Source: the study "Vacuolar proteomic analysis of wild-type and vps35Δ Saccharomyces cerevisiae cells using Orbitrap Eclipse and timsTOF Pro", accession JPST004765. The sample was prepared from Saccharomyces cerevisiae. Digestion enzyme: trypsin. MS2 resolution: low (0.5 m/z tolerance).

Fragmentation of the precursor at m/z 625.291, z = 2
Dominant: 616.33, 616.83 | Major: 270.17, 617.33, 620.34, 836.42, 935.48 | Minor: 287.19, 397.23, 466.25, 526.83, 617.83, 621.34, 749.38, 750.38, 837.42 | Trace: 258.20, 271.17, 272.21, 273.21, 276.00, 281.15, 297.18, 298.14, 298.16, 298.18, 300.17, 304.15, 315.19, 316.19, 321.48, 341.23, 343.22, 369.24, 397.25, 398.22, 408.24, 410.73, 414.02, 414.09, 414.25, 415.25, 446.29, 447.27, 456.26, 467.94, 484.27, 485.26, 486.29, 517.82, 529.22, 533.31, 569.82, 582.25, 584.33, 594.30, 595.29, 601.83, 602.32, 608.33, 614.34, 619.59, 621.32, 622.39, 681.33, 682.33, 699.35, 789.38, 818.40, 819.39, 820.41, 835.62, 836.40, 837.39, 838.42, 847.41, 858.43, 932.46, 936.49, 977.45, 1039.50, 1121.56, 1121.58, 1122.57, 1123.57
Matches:
* QWVSESSSSPR (0.99)
Modifications: none | Formula: C52H80N16O20 | Share of listed intensity explained: 44% | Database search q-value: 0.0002 | Taxon: Saccharomyces cerevisiae | Measured neutral mass: 1248.567 Da | Order not shown by the fragments: P10-R11
Explained peaks:
272.21	y(2)
446.29	y(4)
533.31	y(5)
620.34	y(6)
749.38	y(7)
836.42	y(8)
935.48	y(9)
1121.58	y(10)
315.19	b(2)
414.25	b(3)
341.23	y(3)-18
818.40	y(8)-18
819.39	y(8)-17
297.18	b(2)-18
298.14	b(2)-17
397.23	b(3)-17
484.27	b(4)-17
699.35	b(6)-18
287.19	a(2)
616.33	precursor-18(2+)
621.32	y(6) isotope
820.41	y(8)-17 isotope
837.39	y(8) isotope
936.49	y(9) isotope